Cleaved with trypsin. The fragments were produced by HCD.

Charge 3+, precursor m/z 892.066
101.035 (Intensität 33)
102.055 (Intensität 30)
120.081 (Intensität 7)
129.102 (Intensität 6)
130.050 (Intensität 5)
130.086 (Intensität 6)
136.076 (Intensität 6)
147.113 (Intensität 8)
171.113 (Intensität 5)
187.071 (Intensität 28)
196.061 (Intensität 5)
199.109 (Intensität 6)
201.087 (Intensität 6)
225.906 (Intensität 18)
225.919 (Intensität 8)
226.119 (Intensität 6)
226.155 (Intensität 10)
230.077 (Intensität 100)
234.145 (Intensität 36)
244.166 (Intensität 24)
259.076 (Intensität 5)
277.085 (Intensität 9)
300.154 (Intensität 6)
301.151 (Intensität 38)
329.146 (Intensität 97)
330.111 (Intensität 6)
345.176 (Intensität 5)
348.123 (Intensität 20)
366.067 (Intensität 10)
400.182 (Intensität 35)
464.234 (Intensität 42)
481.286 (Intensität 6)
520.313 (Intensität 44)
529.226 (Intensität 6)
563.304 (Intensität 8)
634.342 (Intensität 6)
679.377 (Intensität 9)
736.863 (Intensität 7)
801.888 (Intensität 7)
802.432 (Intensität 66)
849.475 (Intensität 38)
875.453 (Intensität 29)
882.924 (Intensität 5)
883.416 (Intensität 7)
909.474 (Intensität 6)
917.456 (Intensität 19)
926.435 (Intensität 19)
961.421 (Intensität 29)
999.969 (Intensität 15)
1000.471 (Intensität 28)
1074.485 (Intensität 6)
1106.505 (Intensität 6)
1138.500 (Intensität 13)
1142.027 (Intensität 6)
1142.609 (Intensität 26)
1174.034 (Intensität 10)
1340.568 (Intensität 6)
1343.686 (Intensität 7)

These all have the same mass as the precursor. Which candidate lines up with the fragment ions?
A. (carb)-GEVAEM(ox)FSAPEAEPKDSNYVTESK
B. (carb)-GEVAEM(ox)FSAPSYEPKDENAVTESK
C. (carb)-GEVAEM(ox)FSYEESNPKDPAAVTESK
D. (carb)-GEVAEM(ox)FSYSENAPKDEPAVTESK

(carb)-GEVAEM(ox)FSYEESNPKDPAAVTESK, option C. Matching b and y ions: 12 for A, 13 for B, 18 for C and 13 for D.

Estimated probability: 0.90
Identified fragments:
101.035: b1
102.055: immonium E
120.081: immonium F
129.102: y1-H2O
130.086: y1-NH3
136.076: immonium Y
147.113: y1
171.113: internal-VA
201.087: internal-AE
226.155: internal-PK
230.077: b2
234.145: y2
259.076: internal-EM(ox)-H2O
277.085: internal-EM(ox)
300.154: internal-EVA
301.151: a3
329.146: b3
330.111: internal-AEM(ox)-H2O
345.176: y3-H2O
348.123: internal-AEM(ox)
400.182: b4
464.234: y4
529.226: b5
563.304: y5
634.342: y6
736.863: y14^2
802.432: y8
882.924: y16^2
917.456: y9
926.435: y17^2
999.969: y18^2
1000.471: y18^2 M+1
1142.609: y11
1343.686: y13